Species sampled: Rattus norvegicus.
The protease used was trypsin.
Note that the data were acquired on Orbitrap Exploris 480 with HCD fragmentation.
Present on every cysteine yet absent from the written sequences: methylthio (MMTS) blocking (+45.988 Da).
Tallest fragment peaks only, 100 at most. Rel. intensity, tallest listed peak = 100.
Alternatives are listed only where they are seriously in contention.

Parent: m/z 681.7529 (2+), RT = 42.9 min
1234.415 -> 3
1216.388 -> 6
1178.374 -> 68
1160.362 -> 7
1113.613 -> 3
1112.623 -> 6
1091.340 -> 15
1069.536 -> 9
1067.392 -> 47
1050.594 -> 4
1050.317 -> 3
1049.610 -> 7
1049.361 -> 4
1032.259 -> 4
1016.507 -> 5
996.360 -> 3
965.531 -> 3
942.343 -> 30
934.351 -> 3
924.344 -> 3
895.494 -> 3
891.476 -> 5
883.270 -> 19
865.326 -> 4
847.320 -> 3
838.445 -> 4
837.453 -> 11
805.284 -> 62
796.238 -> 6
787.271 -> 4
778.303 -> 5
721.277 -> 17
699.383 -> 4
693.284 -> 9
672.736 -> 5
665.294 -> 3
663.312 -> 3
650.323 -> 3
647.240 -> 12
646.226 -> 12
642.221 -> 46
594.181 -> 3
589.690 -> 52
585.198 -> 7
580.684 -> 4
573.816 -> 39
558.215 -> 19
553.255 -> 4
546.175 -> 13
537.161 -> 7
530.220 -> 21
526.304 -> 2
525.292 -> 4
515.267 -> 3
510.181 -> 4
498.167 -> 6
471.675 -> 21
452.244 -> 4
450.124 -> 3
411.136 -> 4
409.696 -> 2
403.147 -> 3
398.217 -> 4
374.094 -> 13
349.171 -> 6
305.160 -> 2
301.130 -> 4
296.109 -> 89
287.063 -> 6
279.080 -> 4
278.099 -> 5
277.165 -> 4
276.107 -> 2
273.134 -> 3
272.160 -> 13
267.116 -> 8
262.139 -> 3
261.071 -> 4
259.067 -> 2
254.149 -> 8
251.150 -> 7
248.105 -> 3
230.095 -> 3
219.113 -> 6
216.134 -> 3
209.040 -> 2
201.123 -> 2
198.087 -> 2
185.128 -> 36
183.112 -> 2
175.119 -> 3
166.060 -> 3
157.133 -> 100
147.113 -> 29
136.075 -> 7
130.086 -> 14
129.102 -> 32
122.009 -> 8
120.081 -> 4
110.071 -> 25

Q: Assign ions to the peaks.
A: 147.113 [y1], 296.109 [y2], 411.136 [y3], 498.167 [y4], 585.198 [y5], 642.221 [y6], 805.284 [y7], 403.147 [y7++], 942.343 [y8], 471.675 [y8++], 1091.340 [y9], 546.175 [y9++], 1178.374 [y10], 589.690 [y10++], 646.226 [y11++], 185.128 [b2], 272.160 [b3], 558.215 [b5], 721.277 [b6], 778.303 [b7], 865.326 [b8], 1067.392 [b10], 1216.388 [b11], 129.102 [y1-H2O], 130.086 [y1-NH3], 278.099 [y2-H2O], 279.080 [y2-NH3], 787.271 [y7-H2O], 1160.362 [y10-H2O], 580.684 [y10-H2O++], 254.149 [b3-H2O], 847.320 [b8-H2O], 934.351 [b9-H2O], 157.133 [a2], 530.220 [a5], 693.284 [a6], 183.112 [int(IS-H2O)], 201.123 [int(IS)], 259.067 [int(CH-CO)], 273.134 [int(HY-CO)], 287.063 [int(CH)], 301.130 [int(HY)], 374.094 [int(SCH)], 450.124 [int(CHY)], 537.161 [int(SCHY)], 110.071 [imm(H)], 136.075 [imm(Y)]

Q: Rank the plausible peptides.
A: {"AISCHYGSSDCK": 0.99}

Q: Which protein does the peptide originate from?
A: Phytanoyl-CoA dioxygenase, peroxisomal (Phyh, P57093), residues 277 to 288.

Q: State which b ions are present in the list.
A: b2, b3, b5, b6, b7, b8, b10 and b11.

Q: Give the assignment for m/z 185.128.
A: m/z 185.128 is labelled b2, which refers to the first 2 residues (AI), charge 1+.

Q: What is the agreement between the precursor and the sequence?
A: The calculated m/z is 681.7509, so the error is +2.9 ppm.